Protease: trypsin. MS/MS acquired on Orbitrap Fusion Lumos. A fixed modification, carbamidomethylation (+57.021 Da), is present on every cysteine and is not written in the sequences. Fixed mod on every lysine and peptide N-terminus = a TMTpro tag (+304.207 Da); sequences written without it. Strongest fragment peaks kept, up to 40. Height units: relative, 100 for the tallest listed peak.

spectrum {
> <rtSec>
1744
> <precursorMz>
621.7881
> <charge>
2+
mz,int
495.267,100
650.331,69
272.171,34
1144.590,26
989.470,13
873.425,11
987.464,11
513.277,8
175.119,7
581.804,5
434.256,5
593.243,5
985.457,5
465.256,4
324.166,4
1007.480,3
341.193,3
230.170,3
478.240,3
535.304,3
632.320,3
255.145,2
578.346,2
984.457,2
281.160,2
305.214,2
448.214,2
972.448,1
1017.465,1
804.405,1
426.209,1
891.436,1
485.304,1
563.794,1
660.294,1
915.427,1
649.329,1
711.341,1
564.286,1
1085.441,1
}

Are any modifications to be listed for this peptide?
Yes; phosphorylation on S6.

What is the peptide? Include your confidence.
ETDPGS[Phospho]PR
Match probability: 99%
Close rivals: n/a

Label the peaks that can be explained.
495.27: y5-H3PO4, 650.33: b3, 272.17: y2, 873.43: b6-H3PO4, 175.12: y1, 434.26: b1, 593.24: y5, 341.19: y3-H3PO4, 535.30: b2, 632.32: b3-H2O, 255.15: y2-NH3, 305.21: whole tag, 804.41: b5, 711.34: y7-H3PO4

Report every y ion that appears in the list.
y1, y2 and y5.

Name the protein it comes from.
Vigilin (Hdlbp, Q8VDJ3), residues 939 to 946.

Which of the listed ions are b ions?
b1, b2, b3 and b5.

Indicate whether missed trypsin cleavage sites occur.
No missed sites.